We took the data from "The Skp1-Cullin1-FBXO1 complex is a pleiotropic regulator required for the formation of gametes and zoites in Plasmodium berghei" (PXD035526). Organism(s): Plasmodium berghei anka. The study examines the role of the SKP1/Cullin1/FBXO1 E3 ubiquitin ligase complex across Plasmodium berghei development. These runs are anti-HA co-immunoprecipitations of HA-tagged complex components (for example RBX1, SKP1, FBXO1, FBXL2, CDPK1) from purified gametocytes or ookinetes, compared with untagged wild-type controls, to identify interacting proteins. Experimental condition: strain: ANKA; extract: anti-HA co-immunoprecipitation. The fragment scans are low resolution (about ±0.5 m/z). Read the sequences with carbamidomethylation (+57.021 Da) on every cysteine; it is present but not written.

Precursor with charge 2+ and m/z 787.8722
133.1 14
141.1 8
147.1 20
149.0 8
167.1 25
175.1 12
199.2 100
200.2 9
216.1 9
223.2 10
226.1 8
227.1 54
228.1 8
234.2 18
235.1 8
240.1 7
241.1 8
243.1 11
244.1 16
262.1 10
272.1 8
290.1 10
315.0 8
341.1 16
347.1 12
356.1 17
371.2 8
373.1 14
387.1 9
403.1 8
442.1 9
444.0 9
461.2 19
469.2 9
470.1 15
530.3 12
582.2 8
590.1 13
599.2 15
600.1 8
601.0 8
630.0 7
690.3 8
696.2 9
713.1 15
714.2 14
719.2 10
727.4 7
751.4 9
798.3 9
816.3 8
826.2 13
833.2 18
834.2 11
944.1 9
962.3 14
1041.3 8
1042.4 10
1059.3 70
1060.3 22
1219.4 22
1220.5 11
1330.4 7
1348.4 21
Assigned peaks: 147.1 (y1), 234.2 (y2), 347.1 (y3), 461.2 (y4), 590.1 (y5), 719.2 (y6), 833.2 (y7), 962.3 (y8), 1059.3 (y9), 530.3 (y9++), 1219.4 (y10), 1348.4 (y11), 227.1 (b2), 356.1 (b3), 216.1 (y2-H2O), 816.3 (y7-NH3), 1042.4 (y9-NH3), 1330.4 (y11-H2O), 199.2 (a2), 834.2 (y7 M+1), 1060.3 (y9 M+1), 1220.5 (y10 M+1)
Suggested sequence: IIECPENEENLSK (very strong, 99%)
Mods: only the fixed ones
Molecular formula: C65H107N17O26S
Theoretical neutral mass: 1573.7294 Da
Precursor mass error: +0.3 ppm
Cleavages seen: 11 of 12
Observed mass: 1573.730 Da
Stretches of unproven order: none